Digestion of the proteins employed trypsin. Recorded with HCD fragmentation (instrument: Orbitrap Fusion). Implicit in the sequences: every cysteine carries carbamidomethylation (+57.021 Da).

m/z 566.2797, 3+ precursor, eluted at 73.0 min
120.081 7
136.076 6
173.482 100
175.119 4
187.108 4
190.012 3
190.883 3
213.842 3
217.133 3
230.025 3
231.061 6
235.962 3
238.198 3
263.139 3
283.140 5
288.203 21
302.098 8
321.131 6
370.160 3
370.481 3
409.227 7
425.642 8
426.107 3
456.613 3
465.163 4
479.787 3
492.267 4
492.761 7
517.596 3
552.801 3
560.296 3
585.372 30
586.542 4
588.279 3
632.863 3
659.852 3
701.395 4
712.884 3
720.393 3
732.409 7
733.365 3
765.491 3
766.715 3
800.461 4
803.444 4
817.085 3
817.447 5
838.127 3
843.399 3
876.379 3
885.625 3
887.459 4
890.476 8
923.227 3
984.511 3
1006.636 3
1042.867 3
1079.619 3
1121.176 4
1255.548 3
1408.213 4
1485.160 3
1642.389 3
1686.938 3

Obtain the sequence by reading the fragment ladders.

The precursor m/z of 566.2797 at charge 3+ translates to a neutral mass of 1695.817 Da.

The y series goes from the C-terminus, and its starting value is water plus a proton (19.018):
y1 175.119: +156.101 = R
y2 288.203: +113.084 = L/I
y(n) 585.372: +297.169 = a gap, not read here
y(n) 732.409: +147.037 = M(+15.99)
y(n) 803.444: +71.035 = A
y(n) 890.476: +87.032 = S
MH+ minus the last y ion: 806.35 = a gap, not read here

The b series is read from the N-terminus and starts from a proton (1.007):
b2 231.061: +230.054 = perhaps D + D
b3 302.098: +71.037 = A
b4 465.163: +163.065 = Y

From b 465.163, y 890.476 and the neutral mass: 342.19 = possibly R + W (order not shown)

What the steps support is [230.054]AY[342.19]SAM[Oxidation][297.169]LR; they leave the rest open. Each L may be isoleucine.

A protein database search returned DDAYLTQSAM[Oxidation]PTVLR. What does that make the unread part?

- DD: calculated 230.054, observed 230.054
- LTQ: calculated 342.190, observed 342.19
- PTV: calculated 297.169, observed 297.169
Its calculated mass is 1695.814 Da, and the precursor gives 1695.817.

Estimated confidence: confident
Assignments: {"136.08": "immonium Y", "175.12": "y1+", "231.06": "b2+", "288.20": "y2+", "302.10": "b3+", "465.16": "b4+", "560.30": "y10++", "585.37": "y5+", "732.41": "y6+", "803.44": "y7+", "876.38": "b8-H2O+", "890.48": "y8+"}